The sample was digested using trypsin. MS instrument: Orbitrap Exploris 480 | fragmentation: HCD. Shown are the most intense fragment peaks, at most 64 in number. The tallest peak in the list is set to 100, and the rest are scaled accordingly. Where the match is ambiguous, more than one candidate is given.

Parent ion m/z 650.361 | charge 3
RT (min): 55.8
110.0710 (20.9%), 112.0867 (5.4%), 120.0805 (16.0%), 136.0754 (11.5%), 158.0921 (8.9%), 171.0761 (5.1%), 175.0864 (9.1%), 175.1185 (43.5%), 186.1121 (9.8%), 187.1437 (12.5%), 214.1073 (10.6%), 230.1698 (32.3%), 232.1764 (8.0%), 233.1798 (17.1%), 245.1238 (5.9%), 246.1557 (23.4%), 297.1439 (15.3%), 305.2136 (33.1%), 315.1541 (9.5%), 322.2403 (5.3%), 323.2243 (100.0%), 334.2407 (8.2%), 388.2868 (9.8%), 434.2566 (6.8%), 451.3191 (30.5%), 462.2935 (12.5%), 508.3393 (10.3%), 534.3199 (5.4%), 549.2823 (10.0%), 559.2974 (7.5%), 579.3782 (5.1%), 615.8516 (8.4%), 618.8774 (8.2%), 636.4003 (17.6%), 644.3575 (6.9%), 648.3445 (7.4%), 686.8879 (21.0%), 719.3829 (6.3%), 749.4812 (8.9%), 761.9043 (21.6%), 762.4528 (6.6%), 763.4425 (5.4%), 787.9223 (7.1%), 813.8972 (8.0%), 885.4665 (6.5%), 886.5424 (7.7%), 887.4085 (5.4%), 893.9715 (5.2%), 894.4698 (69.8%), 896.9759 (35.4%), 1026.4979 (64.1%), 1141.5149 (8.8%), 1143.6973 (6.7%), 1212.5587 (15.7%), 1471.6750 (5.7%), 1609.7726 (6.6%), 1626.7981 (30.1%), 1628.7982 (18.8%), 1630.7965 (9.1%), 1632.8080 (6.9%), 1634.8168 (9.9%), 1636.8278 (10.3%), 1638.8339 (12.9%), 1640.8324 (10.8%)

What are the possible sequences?
(tmtpro)-K(tmtpro)ADGSYAAW(ox)LSR
Chance of being right: 90%

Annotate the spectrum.
112.09: imm R-17
136.08: imm Y
158.09: y1-17
175.12: y1
245.12: y2-17
305.21: cleaved tag
462.29: b3^2
534.32: b5^2
559.30: y4-18
615.85: b6^2
644.36: prec-18^3
648.34: y5
686.89: b8^2
719.38: y6
787.92: b9^2
1026.50: y9
1141.51: y10
1212.56: y11

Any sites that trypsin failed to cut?
Uncut after K1; total 1.

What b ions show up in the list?
b3, b5, b6, b8 and b9.